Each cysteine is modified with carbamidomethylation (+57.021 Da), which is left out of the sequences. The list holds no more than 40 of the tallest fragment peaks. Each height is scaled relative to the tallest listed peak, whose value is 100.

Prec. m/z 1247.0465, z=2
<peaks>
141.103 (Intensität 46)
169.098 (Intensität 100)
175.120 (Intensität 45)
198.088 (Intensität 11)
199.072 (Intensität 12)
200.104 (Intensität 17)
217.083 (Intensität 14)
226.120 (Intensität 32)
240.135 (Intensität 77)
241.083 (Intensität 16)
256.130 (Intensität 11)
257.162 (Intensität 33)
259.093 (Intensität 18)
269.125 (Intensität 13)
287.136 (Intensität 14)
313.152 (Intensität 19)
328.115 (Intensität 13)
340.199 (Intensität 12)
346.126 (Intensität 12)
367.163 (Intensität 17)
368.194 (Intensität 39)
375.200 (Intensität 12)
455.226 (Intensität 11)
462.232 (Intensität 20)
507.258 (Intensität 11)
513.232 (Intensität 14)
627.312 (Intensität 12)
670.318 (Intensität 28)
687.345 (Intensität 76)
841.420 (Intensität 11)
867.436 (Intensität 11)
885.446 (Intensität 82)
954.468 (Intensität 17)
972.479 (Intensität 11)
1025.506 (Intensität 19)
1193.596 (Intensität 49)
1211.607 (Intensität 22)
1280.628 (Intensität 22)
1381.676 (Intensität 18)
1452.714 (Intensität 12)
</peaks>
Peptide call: PAAQSEEETATSPAAS(ph)PTPQSAER
Match confidence: probable
Lower-ranked matches: -
PTMs: phosphorylation on S16
Elemental formula: C98H158N29O45P
From protein: Eukaryotic translation initiation factor 3 subunit B (Eif3b, Q8JZQ9)
Protein positions: 64-87
Observed mass: 2492.078 Da
Residues the ladder does not order: P1-A2, E6-S16, P17-T18, P19-Q20, A22-E23
Explained peaks: y1 = 175.12 | y3 = 375.20 | y4 = 462.23 | y6 = 687.35 | y8 = 885.45 | b2 = 169.10 | b3 = 240.14 | b4 = 368.19 | b5 = 455.23 | y2-NH3 = 287.14 | y6-NH3 = 670.32 | y8-H2O = 867.44 | y9-H3PO4 = 954.47 | y10-H3PO4 = 1025.51 | y12-H3PO4 = 1193.60 | y13-H3PO4 = 1280.63 | y14-H3PO4 = 1381.68 | y15-H3PO4 = 1452.71 | a2 = 141.10 | a4 = 340.20 | int(SE-H2O) = 199.07 | int(AQ) = 200.10 | int(SE) = 217.08 | int(PQ) = 226.12 | int(EE-H2O) = 241.08 | int(SPA) = 256.13 | int(EE) = 259.09 | int(PQS) = 313.15 | int(SEE-H2O) = 328.12 | int(SEE) = 346.13 | int(PQSAE) = 513.23

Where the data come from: Species of origin: Mus musculus.